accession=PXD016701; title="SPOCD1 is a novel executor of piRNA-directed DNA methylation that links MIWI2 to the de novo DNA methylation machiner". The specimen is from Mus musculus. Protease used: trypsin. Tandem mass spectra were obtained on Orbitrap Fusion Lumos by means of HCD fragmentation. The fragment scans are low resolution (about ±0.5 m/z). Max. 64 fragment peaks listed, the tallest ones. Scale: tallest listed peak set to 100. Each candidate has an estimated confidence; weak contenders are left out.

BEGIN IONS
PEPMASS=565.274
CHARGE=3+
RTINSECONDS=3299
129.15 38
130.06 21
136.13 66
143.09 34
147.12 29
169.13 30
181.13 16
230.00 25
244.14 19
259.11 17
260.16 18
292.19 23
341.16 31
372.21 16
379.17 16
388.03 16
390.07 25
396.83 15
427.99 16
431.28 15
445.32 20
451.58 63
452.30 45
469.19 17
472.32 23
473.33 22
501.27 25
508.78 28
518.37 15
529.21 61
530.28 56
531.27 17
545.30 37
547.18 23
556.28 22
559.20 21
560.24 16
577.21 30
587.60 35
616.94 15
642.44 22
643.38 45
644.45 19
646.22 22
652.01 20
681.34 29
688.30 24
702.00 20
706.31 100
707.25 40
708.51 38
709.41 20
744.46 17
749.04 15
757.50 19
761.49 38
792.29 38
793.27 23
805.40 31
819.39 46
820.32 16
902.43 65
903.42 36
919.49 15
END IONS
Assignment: YQKDEQPVEGEMLK (99%)
Modified residues: none | Molecular formula: C73H116N18O26S | Matched intensity: 43% | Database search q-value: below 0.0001 | Order not shown by the fragments: Y1-Q2, K3-Q6, E11-M12
Fragment matches: {"y1-H2O": 129.15, "imm. Y": 136.13, "y1": 147.12, "y2": 260.16, "b2": 292.19, "b6^2": 396.83, "b7^2": 445.32, "y8^2": 451.58, "y5": 577.21, "b10^2": 587.60, "b11-H2O^2": 643.38, "b5-H2O": 646.22, "y6-H2O": 688.30, "y12^2": 702.00, "y6": 706.31, "y6 iso1": 707.25, "b6": 792.29, "b6 iso1": 793.27, "y7": 805.40, "y8": 902.43, "y8 iso1": 903.42}